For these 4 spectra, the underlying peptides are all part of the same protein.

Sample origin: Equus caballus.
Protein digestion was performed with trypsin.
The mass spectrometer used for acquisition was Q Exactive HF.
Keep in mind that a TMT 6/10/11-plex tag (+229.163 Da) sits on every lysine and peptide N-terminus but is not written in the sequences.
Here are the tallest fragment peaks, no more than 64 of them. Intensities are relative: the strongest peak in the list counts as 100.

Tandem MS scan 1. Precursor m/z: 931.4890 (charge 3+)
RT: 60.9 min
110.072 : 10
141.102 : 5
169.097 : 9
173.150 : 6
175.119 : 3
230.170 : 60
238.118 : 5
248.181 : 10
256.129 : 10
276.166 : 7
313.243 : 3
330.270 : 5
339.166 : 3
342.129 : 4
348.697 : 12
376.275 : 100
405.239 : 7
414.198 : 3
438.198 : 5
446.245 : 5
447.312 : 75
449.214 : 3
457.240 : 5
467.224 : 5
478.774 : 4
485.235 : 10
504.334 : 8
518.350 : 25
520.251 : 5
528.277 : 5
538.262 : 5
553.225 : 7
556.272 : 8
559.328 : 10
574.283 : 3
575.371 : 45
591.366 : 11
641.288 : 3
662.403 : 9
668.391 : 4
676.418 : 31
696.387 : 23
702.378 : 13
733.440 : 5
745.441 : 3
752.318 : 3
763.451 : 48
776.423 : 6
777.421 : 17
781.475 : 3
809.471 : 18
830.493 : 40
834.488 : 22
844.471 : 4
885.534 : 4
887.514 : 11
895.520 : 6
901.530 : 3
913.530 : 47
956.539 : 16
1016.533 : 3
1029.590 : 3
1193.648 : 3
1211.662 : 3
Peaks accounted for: 376.275 (y1); 447.312 (y2); 504.334 (y3); 591.366 (y4); 662.403 (y5); 733.440 (y6); 830.493 (y7); 1029.590 (y9); 446.245 (b2); 559.328 (b3); 696.387 (b4); 348.697 (b4(2+)); 809.471 (b5); 405.239 (b5(2+)); 956.539 (b6); 478.774 (b6(2+)); 1211.662 (b9); 1193.648 (b9-H2O); 668.391 (a4); 781.475 (a5); 141.102 (int(PA-CO)); 169.097 (int(PA)); 238.118 (int(PAS-H2O)); 256.129 (int(PAS)); 342.129 (int(PED)); 438.198 (int(PGGPE)); 467.224 (int(PASPGG)); 553.225 (int(PGGPED)); 110.072 (imm. H); 230.170 (intact tag)
First choice: SELHIFPASPGGPEDAQPAASGAK
Conf.: 99%

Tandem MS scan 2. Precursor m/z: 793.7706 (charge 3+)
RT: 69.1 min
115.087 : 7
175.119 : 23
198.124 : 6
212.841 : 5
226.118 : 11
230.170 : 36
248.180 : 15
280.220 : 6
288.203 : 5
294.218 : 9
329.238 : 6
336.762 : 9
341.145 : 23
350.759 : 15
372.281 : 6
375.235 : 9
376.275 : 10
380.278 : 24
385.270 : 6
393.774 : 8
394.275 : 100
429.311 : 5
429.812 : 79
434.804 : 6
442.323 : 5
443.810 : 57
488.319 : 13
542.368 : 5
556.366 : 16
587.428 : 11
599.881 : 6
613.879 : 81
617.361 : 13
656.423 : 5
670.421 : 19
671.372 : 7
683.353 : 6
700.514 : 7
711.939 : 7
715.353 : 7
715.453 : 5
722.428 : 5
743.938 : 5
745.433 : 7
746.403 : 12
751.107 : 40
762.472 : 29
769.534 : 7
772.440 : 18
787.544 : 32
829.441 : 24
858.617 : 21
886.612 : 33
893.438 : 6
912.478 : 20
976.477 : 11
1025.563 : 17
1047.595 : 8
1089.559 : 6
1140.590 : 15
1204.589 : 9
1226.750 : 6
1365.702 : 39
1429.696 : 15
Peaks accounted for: 175.119 (y1); 288.203 (y2); 375.235 (y3); 488.319 (y4); 617.361 (y5); 746.403 (y6); 893.438 (y7); 587.428 (b1); 294.218 (b1(2+)); 700.514 (b2); 350.759 (b2(2+)); 787.544 (b3); 394.275 (b3(2+)); 886.612 (b4); 443.810 (b4(2+)); 556.366 (b6(2+)); 1226.750 (b7); 613.879 (b7(2+)); 670.421 (b8(2+)); 743.938 (b9(2+)); 829.441 (y7-CH4SO); 976.477 (y8-CH4SO); 1089.559 (y9-CH4SO); 1204.589 (y10-CH4SO); 1429.696 (y12-CH4SO); 769.534 (b3-H2O); 385.270 (b3-H2O(2+)); 434.804 (b4-H2O(2+)); 858.617 (a4); 772.440 (precursor-CH4SO(3+)); 198.124 (int(PQ-CO)); 226.118 (int(PQ)); 341.145 (int(PQD)); 230.170 (intact tag)
First choice: KLSVPQDLM[+15.9949]M[+15.9949]EELSLR
Conf.: 99%

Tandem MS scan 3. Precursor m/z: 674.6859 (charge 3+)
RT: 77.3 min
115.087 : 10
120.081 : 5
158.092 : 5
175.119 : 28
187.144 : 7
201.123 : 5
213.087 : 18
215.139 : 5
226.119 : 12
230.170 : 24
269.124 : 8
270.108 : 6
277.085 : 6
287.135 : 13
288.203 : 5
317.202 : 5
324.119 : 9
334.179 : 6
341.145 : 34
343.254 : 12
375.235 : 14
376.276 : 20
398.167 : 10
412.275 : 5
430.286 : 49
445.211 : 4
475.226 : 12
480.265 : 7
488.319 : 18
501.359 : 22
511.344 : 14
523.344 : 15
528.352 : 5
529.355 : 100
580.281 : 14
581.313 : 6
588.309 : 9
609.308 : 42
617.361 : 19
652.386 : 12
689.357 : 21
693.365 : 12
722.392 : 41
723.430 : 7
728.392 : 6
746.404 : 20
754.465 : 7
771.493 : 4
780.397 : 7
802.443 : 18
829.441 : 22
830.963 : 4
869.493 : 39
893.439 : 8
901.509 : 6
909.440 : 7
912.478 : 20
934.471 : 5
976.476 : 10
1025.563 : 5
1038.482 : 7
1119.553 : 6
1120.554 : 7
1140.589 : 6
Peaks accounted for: 175.119 (y1); 288.203 (y2); 375.235 (y3); 488.319 (y4); 617.361 (y5); 746.404 (y6); 893.439 (y7); 343.254 (b1); 430.286 (b2); 529.355 (b3); 754.465 (b5); 869.493 (b6); 158.092 (y1-NH3); 728.392 (y6-H2O); 829.441 (y7-CH4SO); 976.476 (y8-CH4SO); 412.275 (b2-H2O); 511.344 (b3-H2O); 501.359 (a3); 201.123 (int(LS)); 226.119 (int(PQ)); 277.085 (int(M[+15.9949]E)); 341.145 (int(PQD)); 230.170 (intact tag)
First choice: LSVPQDLM[+15.9949]M[+15.9949]EELSLR
Conf.: 99%

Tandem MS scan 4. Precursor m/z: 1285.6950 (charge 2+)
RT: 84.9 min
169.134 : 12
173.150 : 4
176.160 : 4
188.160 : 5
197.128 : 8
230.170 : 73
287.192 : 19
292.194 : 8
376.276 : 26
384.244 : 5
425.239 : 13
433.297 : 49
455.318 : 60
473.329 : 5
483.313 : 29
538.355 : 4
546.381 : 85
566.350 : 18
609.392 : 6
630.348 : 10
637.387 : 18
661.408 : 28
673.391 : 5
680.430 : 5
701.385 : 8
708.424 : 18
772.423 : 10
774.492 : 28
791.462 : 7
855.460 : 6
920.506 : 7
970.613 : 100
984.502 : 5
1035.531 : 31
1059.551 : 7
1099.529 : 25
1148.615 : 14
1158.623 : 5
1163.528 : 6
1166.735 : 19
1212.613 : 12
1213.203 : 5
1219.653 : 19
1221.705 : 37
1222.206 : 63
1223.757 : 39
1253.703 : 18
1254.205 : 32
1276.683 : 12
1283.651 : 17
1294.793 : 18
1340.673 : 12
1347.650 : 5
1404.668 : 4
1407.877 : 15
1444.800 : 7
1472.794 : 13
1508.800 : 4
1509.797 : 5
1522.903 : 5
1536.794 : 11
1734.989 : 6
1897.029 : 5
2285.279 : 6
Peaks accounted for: 376.276 (y1); 433.297 (y2); 546.381 (y3); 661.408 (y4); 774.492 (y5); 970.613 (y7); 1166.735 (y9); 1223.757 (y10); 1294.793 (y11); 1407.877 (y12); 1522.903 (y13); 287.192 (b1); 384.244 (b2); 483.313 (b3); 630.348 (b4); 701.385 (b5); 772.423 (b6); 1163.528 (b9); 1347.650 (b11); 1404.668 (b12); 1734.989 (y15-CH4SO); 566.350 (b4-CH4SO); 637.387 (b5-CH4SO); 708.424 (b6-CH4SO); 855.460 (b7-CH4SO); 984.502 (b8-CH4SO); 1099.529 (b9-CH4SO); 1212.613 (b10-CH4SO); 1283.651 (b11-CH4SO); 1340.673 (b12-CH4SO); 1536.794 (b14-CH4SO); 455.318 (a3); 673.391 (a5); 1253.703 (precursor-CH4SO(2+)); 169.134 (int(PV-CO)); 197.128 (int(PV)); 425.239 (int(PVLD)); 230.170 (intact tag); 1254.205 (precursor-CH4SO(2+)+i)
First choice: GPVM[+15.9949]AAM[+15.9949]EDLAGPVPVLDLGK
Conf.: 99%

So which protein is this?
Myozenin 3 (MYOZ3, F7CA91).

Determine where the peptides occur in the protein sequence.
GPVMAAMEDLAGPVPVLDLGK (8-28), KLSVPQDLMMEELSLR (29-44), LSVPQDLMMEELSLR (30-44), SELHIFPASPGGPEDAQPAASGAK (132-155).

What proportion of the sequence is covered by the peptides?
They cover 61 of 275 residues (22%).